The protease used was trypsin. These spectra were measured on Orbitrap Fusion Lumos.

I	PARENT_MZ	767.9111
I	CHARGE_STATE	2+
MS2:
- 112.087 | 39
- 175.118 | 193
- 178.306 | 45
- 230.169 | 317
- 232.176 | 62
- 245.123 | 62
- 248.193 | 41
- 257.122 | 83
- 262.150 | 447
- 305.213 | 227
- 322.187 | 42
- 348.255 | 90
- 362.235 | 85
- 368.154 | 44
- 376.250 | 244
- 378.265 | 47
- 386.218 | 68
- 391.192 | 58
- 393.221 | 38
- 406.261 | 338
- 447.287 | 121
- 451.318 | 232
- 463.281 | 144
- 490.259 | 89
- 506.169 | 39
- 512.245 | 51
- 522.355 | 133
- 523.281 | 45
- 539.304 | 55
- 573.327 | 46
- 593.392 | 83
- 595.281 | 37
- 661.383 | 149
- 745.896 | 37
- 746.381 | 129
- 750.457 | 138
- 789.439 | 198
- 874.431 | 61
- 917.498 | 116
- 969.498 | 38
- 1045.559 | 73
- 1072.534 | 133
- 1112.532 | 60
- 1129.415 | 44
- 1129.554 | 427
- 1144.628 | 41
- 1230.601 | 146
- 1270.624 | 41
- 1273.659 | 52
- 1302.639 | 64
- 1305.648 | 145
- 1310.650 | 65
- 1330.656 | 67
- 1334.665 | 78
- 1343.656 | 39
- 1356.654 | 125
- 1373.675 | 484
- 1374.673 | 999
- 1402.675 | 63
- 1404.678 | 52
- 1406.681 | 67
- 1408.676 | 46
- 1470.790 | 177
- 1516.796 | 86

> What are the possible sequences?
(+304.21)-TGPTQQQVESR, probability 0.99

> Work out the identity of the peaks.
175.118: y1; 262.150: y2; 391.192: y3; 490.259: y4; 746.381: y6; 874.431: y7; 1072.534: y9; 1129.554: y10; 406.261: b1; 463.281: b2; 661.383: b4; 789.439: b5; 917.498: b6; 1045.559: b7; 1144.628: b8; 1273.659: b9; 245.123: y2-NH3; 1112.532: y10-NH3; 378.265: a1; 112.087: imm R-NH3; 305.213: whole tag

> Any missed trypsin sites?
Missed cleavages: none.

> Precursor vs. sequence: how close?
The mass error is +0.3 ppm, as the calculated m/z is 767.9109.

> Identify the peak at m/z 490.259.
It is y4 at m/z 490.259: the last 4 residues (VESR), charge 1+.